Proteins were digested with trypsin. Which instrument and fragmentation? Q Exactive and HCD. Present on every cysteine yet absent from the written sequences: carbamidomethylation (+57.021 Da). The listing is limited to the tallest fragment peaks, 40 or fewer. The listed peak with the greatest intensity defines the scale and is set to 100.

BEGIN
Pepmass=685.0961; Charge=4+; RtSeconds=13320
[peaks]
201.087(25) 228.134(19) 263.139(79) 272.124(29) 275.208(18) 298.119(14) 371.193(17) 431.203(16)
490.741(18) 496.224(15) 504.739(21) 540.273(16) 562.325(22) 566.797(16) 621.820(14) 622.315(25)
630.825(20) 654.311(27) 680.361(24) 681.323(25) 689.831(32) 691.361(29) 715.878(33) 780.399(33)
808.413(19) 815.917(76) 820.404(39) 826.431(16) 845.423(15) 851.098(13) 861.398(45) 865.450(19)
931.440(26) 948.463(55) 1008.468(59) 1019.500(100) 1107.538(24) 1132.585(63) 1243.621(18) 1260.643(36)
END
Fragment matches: internal-AE (201.087); internal-VQ (228.134); internal-AEA (272.124); y2 (275.208); b2-17 (298.119); internal-VAEA (371.193); b6^2 (431.203); b7-17^2 (496.224); b7^2 (504.739); y5 (562.325); y10^2 (566.797); y11-18^2 (621.820); y11-17^2 (622.315); y11^2 (630.825); b10^2 (654.311); y12^2 (680.361); b11-17^2 (681.323); b11^2 (689.831); y6 (691.361); y13^2 (715.878); y14^2 (780.399); y21^3 (808.413); y15^2 (815.917); y7 (820.404); y22^3 (851.098); b6 (861.398); y16^2 (865.450); y8-17 (931.440); y8 (948.463); b7 (1008.468); y9 (1019.500); b8 (1107.538); y10 (1132.585); y11-17 (1243.621); y11 (1260.643)
ID: WQNRFEFVAEAVQLAQEETGEKK
Match probability: 0.99
Also possible: -
Precursor mass error: +1.7 ppm
Explained intensity: 88%
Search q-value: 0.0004
Stretches of unproven order: N3-E6, T19-E21